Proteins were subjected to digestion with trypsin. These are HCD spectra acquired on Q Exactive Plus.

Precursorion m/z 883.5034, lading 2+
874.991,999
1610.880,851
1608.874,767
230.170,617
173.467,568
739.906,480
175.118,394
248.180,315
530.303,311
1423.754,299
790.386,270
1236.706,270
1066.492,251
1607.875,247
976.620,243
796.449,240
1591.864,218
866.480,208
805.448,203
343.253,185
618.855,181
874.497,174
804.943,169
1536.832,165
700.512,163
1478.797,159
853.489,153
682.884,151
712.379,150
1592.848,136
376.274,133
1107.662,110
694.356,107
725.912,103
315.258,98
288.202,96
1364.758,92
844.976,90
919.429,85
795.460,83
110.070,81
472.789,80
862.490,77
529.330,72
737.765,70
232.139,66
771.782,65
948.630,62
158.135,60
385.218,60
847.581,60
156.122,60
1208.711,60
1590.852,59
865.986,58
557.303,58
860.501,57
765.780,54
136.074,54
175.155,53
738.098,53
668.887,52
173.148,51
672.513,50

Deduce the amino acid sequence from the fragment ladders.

The uncharged mass of the precursor at m/z 883.5034 (2+) is 1764.992 Da.

y series, reading in from the C-terminus, initial value water plus a proton (19.018):
y1 175.118: +156.100 = R
y2 288.202: +113.084 = L/I
y4 530.303: +242.101 = a gap that fits N + Q (order open)
y6 790.386: +260.083 = a gap that fits E + M (order open)
y7 919.429: +129.043 = E
y8 1066.492: +147.063 = F
y9 1423.754: +357.262 = K(+229.16)
MH+ exceeds the last y ion by 342.25, corresponding to L/I with the terminal +229.16

b-ion ladder, read starting at the N-terminus, from a single proton (1.007):
b1 343.253: +342.246 = L/I with the terminal +229.16
b2 700.512: +357.259 = K(+229.16)
b3 847.581: +147.069 = F
b4 976.620: +129.039 = E
b5 1107.662: +131.042 = M
b6 1236.706: +129.044 = E
b7 1364.758: +128.052 = Q
b8 1478.797: +114.039 = N
Between the last b ion and the whole peptide (MH+ - H2O): 269.19 = a gap that fits L/I + R (order open)

The match is the peptide [TMT6plex]-IK[TMT6plex]FEMEQNLR. Its calculated mass is 1764.996 Da. The mass differences alone cannot distinguish L from I.

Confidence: 99%
Fragment assignments: 874.991 is prec-NH3^2 | 230.170 is intact tag | 739.906 is b8^2 | 175.118 is y1 | 530.303 is y4 | 1423.754 is y9 | 790.386 is y6 | 1236.706 is b6 | 1066.492 is y8 | 976.620 is b4 | 796.449 is b9^2 | 343.253 is b1 | 618.855 is b6^2 | 874.497 is prec-H2O^2 | 700.512 is b2 | 1478.797 is b8 | 682.884 is b7^2 | 712.379 is y9^2 | 1107.662 is b5 | 315.258 is a1 | 288.202 is y2 | 1364.758 is b7 | 919.429 is y7 | 948.630 is a4 | 385.218 is y3-NH3 | 847.581 is b3 | 1208.711 is a6 | 672.513 is a2